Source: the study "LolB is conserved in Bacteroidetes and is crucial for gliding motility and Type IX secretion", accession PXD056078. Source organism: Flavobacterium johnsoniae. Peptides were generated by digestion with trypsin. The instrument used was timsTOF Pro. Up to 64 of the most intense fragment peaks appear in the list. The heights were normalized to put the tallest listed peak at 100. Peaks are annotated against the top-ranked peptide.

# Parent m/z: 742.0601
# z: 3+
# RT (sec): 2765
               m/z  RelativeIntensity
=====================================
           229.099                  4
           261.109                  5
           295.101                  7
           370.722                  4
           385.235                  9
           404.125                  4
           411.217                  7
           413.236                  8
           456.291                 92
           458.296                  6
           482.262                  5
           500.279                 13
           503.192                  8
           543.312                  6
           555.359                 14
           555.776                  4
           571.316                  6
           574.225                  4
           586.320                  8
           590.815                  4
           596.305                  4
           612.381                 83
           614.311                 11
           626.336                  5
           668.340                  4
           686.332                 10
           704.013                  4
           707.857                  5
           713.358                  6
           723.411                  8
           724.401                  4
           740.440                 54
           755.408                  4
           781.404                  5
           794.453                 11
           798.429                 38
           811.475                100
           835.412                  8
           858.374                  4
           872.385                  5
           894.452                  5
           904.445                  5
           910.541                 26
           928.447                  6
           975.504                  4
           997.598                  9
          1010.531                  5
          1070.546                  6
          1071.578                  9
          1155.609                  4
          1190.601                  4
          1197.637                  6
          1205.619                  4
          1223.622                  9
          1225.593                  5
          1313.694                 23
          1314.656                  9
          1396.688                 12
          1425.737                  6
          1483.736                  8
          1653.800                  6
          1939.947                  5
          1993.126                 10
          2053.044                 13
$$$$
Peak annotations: 456.291 = y4; 555.359 = y5 +V; 612.381 = y6 +G; 740.440 = y7 +Q; 370.722 = y7^2; 811.475 = y8 +A; 910.541 = y9 +V; 413.236 = b4; 798.429 = b8; 723.411 = y7-17; 794.453 = y8-17; 482.262 = b5-18; 781.404 = b8-17; 1396.688 = b13-17; 404.125 = DQC(cam) internal; 503.192 = DQC(cam)V internal
Assignment: LAEVSANIIDQC(cam)VAQGVPLAR
P(correct): 99%
Alternative assignments: nothing close
PTMs: carbamidomethylation on C12; Calculated monoisotopic mass: 2223.1682 Da; Bond coverage: 8 of 20; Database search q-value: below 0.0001; Precursor neutral mass: 2223.158 Da